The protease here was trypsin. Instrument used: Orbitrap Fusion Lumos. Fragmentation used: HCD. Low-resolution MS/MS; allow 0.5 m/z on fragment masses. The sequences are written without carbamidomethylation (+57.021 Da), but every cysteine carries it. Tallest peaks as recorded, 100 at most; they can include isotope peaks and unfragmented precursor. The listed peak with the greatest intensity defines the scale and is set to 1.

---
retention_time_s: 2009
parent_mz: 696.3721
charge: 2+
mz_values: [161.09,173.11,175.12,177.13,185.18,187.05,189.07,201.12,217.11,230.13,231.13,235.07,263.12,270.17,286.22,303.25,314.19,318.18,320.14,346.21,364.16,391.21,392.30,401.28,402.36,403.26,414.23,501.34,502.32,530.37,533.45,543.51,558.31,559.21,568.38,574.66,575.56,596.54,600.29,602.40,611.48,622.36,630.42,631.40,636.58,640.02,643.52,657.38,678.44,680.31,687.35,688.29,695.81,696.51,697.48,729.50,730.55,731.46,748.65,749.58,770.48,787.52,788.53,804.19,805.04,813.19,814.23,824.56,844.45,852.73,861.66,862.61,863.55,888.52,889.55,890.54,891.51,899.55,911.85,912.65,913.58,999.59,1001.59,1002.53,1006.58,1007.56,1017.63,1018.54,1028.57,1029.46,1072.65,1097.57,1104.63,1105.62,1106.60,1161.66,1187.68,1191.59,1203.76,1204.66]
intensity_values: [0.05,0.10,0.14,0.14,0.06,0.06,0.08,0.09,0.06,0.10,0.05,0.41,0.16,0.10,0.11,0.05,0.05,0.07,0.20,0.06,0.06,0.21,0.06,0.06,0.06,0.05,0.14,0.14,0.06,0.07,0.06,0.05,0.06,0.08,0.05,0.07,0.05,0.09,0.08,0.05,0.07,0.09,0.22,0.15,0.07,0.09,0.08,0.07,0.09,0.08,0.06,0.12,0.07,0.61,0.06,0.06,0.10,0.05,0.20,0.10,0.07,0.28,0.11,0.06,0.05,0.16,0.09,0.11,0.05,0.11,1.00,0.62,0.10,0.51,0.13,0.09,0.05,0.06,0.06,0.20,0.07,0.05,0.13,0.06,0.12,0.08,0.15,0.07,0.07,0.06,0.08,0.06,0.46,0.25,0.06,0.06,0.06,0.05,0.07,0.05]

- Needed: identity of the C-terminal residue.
  R, arginine.

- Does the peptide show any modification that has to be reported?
  No.

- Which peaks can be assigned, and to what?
  175.12  y1 +R
401.28  y3 +LL
530.37  y4 +E
643.52  y5 +I
730.55  y6 +S
787.52  y7 +G
888.52  y8 +T
1017.63  y9 +E
1104.63  y10 +S
1203.76  y11 +V
602.40  y11^2+
189.07  b2 +TS
770.48  y7-17
999.59  y9-18
270.17  b3-18
844.45  b9-18
161.09  a2
788.53  y7 M+1
889.55  y8 M+1
1018.54  y9 M+1
1105.62  y10 M+1
1204.66  y11 M+1

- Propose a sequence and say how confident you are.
  1. TSVSETGSIELLR (secure)

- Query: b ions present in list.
  b2.

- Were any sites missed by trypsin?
  None present.

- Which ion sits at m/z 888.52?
  m/z 888.52 is y8: the last 8 residues (TGSIELLR), charge 1+.

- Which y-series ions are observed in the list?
  y1, y3, y4, y5, y6, y7, y8, y9, y10 and y11.